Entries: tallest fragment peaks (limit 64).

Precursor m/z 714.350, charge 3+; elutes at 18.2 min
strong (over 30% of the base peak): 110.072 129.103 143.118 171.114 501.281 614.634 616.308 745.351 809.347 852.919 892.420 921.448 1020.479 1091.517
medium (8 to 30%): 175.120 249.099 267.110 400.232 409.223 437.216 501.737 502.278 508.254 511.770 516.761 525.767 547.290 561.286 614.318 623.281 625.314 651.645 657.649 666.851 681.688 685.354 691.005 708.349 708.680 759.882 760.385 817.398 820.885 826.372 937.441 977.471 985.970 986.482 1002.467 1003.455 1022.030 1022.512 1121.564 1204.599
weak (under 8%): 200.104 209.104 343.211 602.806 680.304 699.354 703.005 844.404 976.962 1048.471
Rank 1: AVEHADGEKLAQFEDTGPAR (prob. 99%)
PTMs: none
Monoisotopic mass: 2140.0185 Da
Bond coverage: 17 of 19
Protein's organism: Nitratidesulfovibrio vulgaris
Precursor neutral mass: 2140.028 Da
Ions assigned: 892.42 y8, 501.28 y5, 745.35 y7, 1091.52 y10, 852.92 y16++, 1020.48 y9, 614.63 y17+++, 616.31 y6, 143.12 a2, 809.35 b8, 110.07 imm(H), 921.45 y17++, 171.11 b2, 437.22 b4, 817.40 y15++, 708.68 precursor-NH3+++, 1204.60 y11, 657.65 y18+++, 400.23 y4, 508.25 b5, 985.97 y18++, 1003.46 y9-NH3, 937.44 b9, 561.29 b11++, 525.77 b10++, 623.28 b6, 267.11 internal-EH, 760.39 y14++ iso1, 759.88 y14++, 516.76 b10-H2O++, 409.22 a4, 175.12 y1, 708.35 precursor-H2O+++, 501.74 y9-H2O++, 820.89 b15++, 625.31 b12++, 977.47 y18-H2O++ iso1, 1121.56 b11, 666.85 y12++, 1002.47 y9-H2O, 249.10 internal-EH-H2O, 200.10 internal-AQ, 209.10 internal-HA, 343.21 y3, 602.81 y11++, 976.96 y18-H2O++, 680.30 b7, 844.40 y16-NH3++

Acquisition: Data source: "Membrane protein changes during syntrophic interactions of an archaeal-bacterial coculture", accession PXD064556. Species listed for the study: Nitratidesulfovibrio vulgaris str. Hildenborough and Methanococcus maripaludis S2. Recorded for this sample: material: whole cells; medium: CCMA medium, anaerobic, 37 °C; time: stationary phase. Proteins were digested with trypsin. The measurements used Orbitrap Exploris 480 as the mass spectrometer and HCD for fragmentation.